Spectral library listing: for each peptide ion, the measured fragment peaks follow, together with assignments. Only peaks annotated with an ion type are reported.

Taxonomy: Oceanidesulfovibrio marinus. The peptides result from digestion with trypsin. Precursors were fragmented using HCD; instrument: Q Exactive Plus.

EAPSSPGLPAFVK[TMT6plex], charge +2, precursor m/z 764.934
120.081 6 imm. F
230.170 34 whole tag
254.113 24 int. PSS-H2O
268.165 12 int. PGL
272.123 9 int. PSS
280.128 6 b3-H2O
355.196 5 int. SPGL
376.275 37 y1
454.193 5 b5-H2O
475.343 11 y2
529.333 14 y8^2
539.282 8 int. PSSPGL
605.386 5 y3-NH3
622.412 13 y3
664.893 6 y11^2
693.450 5 y4
739.360 4 b8
790.502 100 y5
960.610 4 y7
1057.660 30 y8
Probability correct: 99%

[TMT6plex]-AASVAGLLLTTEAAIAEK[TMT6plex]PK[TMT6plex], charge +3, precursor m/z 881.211
230.170 39 whole tag
242.149 5 int. AGL
301.206 15 b1
302.134 5 int. TEA
372.244 12 b2
376.275 19 y1
415.796 27 y3^2
459.276 14 b3
473.328 100 y2
480.318 9 y4^2
515.836 20 y5^2
530.349 5 a4
558.344 26 b4
572.378 17 y6^2
607.896 12 y7^2
629.382 18 b5
643.415 16 y8^2
686.402 25 b6
758.461 7 y10^2
799.487 39 b7
808.985 11 y11^2
830.586 16 y3
865.528 12 y12^2
875.205 15 precursor-H2O^3
912.571 32 b8
922.069 8 y13^2
959.627 23 y4
1007.120 8 y15^2
1025.656 20 b9
1030.665 49 y5
1042.642 7 y16^2
1085.148 32 b18^2
1126.701 8 b10
1143.750 21 y6
1214.789 18 y7
1285.820 11 y8
1414.869 6 y9
1427.840 5 b13
1515.907 6 y10
1616.968 5 y11
Probability correct: 99%

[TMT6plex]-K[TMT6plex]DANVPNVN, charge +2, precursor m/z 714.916
133.060 5 y1
184.108 3 int. PN-CO
212.103 42 int. PN
214.119 4 y2-H2O
230.170 20 whole tag
232.129 10 y2
311.170 31 int. NVP
346.172 3 y3
426.197 19 y4-NH3
443.224 53 y4
444.272 35 b4^2
493.804 81 b5^2
542.331 15 b6^2
587.429 4 b1
590.844 4 b7-NH3^2
599.352 100 b7^2
640.378 3 b8-NH3^2
648.886 50 b8^2
702.453 10 b2
705.904 8 precursor-H2O^2
706.400 68 precursor-NH3^2
887.534 29 b4
958.607 18 a5
986.602 48 b5
1197.692 6 b7
Probability correct: 99%

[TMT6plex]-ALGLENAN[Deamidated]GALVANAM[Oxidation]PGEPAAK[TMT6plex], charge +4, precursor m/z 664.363
102.055 9 imm. E
141.102 8 int. PA-CO
155.081 15 int. PG
158.092 4 int. NA-CO
169.097 9 int. PA
186.087 10 int. NA
219.079 4 int. AM[Oxidation]
226.082 6 int. EN-H2O
230.170 18 whole tag
244.092 18 int. EN
257.123 11 int. ANA
284.123 40 int. PGE
301.206 4 b1
308.204 52 y4^2
333.122 6 int. NAM[Oxidation]
356.192 5 int. VANA
357.175 4 int. LEN
376.275 28 y1
404.159 11 int. ANAM[Oxidation]
414.290 6 b2
440.756 5 y7-H2O^2
447.312 31 y2
449.763 42 y7^2
471.312 16 b3
518.349 16 y3
584.396 36 b4
615.402 100 y4
713.439 30 b5
801.468 5 y6
827.481 20 b6
898.518 55 b7
1070.564 4 b9
1123.592 4 b10-H2O
1141.603 10 b10
Probability correct: 95%